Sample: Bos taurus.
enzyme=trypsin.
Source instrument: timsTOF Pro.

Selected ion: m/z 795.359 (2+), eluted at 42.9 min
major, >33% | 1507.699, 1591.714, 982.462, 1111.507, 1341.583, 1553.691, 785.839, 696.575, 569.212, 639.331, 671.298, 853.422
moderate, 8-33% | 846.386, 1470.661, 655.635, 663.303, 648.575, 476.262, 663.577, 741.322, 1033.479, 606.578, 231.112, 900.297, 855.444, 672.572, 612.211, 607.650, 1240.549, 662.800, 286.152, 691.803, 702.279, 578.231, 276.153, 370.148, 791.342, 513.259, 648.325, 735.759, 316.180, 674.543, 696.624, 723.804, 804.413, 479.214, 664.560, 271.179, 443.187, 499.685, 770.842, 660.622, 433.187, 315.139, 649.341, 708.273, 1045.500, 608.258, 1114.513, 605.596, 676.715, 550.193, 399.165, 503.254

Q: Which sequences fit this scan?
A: FTTEEEVDYTVEK, probability 0.99

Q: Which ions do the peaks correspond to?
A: b2-H2O at 231.112, y2 at 276.153, y4 at 476.262, b4 at 479.214, b5 at 608.258, y5 at 639.331, y11-NH3^2 at 662.800, y11-NH3^2 isotope at 663.303, y11^2 at 671.298, y7 at 853.422, y8 at 982.462, y9 at 1111.507, y10 at 1240.549, y11 at 1341.583

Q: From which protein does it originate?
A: Cysteine desulfurase (NFS1, A5PKG4), residues 413 to 425.

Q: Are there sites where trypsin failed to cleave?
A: No missed sites.

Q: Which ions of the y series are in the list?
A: y2, y4, y5, y7, y8, y9, y10 and y11.

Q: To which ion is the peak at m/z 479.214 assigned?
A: m/z 479.214 is due to b4, that is, the first 4 residues (FTTE), charge 1+.